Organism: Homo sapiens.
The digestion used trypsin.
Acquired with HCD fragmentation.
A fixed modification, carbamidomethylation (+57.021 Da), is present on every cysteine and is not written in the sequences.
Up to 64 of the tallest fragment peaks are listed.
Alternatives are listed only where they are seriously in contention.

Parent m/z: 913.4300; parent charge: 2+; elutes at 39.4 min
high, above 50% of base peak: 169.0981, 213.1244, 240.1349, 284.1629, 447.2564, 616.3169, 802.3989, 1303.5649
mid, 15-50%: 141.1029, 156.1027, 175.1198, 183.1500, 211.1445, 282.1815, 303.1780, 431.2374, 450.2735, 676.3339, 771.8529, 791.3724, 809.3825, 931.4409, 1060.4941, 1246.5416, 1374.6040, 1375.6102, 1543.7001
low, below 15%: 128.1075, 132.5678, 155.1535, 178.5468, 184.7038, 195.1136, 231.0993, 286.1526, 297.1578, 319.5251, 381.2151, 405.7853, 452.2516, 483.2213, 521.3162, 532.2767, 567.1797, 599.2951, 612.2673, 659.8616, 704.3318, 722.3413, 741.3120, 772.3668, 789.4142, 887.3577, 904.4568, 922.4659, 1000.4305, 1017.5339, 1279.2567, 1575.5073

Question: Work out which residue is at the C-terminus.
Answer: Arginine, i.e. R.

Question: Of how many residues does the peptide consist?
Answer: It has 17 residues.

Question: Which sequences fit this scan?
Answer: (+42.01)-LGAPAAGGEEEWGQQQR (99%)

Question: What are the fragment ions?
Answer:
175.12	y1 +R
303.18	y2 +Q
431.24	y3 +Q
616.32	y5 +GQ
802.40	y6 +W
931.44	y7 +E
1060.49	y8 +E
1246.54	y10 +GE
1303.56	y11 +G
1374.60	y12 +A
771.85	y14 2+ +PA
156.10	b1 +(+42.01)-L
213.12	b2 +G
284.16	b3 +A
381.22	b4 +P
452.25	b5 +A
286.15	y2-NH3
599.30	y5-NH3
195.11	b2-H2O
128.11	a1
141.10	AP-CO internal
169.10	AP internal
240.13	APA internal
297.16	GAPA internal
483.22	PAAGGE internal
1375.61	y12 iso1

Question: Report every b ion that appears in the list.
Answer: b1, b2, b3, b4 and b5.

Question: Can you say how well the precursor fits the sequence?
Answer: The calculated value is m/z 913.4268, and the resulting error is +3.5 ppm.

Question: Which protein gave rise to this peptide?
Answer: Protein HEXIM1 (HEXIM1, O94992), residues 130 to 146.